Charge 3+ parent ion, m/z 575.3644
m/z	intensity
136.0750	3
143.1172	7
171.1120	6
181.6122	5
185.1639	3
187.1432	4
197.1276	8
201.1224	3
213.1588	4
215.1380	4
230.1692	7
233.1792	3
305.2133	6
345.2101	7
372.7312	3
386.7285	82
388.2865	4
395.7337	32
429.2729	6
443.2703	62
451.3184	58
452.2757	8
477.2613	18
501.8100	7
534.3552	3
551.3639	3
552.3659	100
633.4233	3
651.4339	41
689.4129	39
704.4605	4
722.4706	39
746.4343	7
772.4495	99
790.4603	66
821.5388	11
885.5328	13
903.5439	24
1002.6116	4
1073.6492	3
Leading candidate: [TMTpro]-GDVLTIVAVTK[TMTpro] (very high)
Modifications: a TMTpro tag on the N-terminus and a TMTpro tag on K11
Chemical formula: C66[13C]14H140N14[15N]4O22
Calculated monoisotopic mass: 1723.0741 Da
Error: -1.6 ppm
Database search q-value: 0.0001
Species: Homo sapiens
Precursor neutral mass: 1723.071 Da
Order not shown by the fragments: G1-D2, V3-L4
Fragment matches:
136.0750	3	unknown
143.1172	7	internal-VA-28
171.1120	6	internal-VA
181.6122	5	unknown
185.1639	3	internal-VL-28
187.1432	4	internal-LT-28
197.1276	8	internal-LT-18
201.1224	3	internal-VT
213.1588	4	internal-VL
215.1380	4	internal-LT
230.1692	7	unknown
233.1792	3	unknown
305.2133	6	intact tag
345.2101	7	unknown
372.7312	3	unknown
386.7285	82	unknown
388.2865	4	unknown
395.7337	32	unknown
429.2729	6	unknown
443.2703	62	unknown
451.3184	58	y1
452.2757	8	unknown
477.2613	18	b2
501.8100	7	unknown
534.3552	3	y2-18
551.3639	3	unknown
552.3659	100	y2
633.4233	3	y3-18
651.4339	41	y3
689.4129	39	b4
704.4605	4	y4-18
722.4706	39	y4
746.4343	7	unknown
772.4495	99	b5-18
790.4603	66	b5
821.5388	11	y5
885.5328	13	b6-18
903.5439	24	b6
1002.6116	4	b7
1073.6492	3	b8

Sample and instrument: This sample is of Homo sapiens origin. Sample details: material: Merkel cell carcinoma cells. Protein cleavage by trypsin. The mass spectrometer used was Orbitrap Eclipse, with HCD as the fragmentation method.